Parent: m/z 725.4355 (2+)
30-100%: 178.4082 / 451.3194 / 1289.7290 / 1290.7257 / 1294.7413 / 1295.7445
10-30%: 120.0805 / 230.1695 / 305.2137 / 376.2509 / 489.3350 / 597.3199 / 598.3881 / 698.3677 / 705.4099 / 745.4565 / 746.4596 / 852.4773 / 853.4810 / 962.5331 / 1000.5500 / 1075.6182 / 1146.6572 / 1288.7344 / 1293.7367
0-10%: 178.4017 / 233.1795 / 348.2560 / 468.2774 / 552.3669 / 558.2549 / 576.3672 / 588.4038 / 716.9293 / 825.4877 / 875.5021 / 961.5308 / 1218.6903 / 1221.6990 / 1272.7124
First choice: [+304.2071]-ALSEFFK[+304.2071], very strong, 99%
PTMs: a TMTpro tag on the N-terminus and a TMTpro tag on K7; Monoisotopic mass: 1448.8524 Da; Error: +2.8 ppm; Species: Homo sapiens; Neutral mass: 1448.856 Da
Peak labels: imm(F) (120.0805) | whole tag (305.2137) | a1 (348.2560) | b1 (376.2509) | y1 (451.3194) | b2 (489.3350) | b3 (576.3672) | y2 (598.3881) | b4 (705.4099) | y3 (745.4565) | b5 (852.4773) | y5 (961.5308)

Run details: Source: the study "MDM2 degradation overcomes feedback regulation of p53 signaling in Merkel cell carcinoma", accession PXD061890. Organism: Homo sapiens. Protease: trypsin. Instrument used: Orbitrap Fusion Lumos. Fragmentation used: HCD.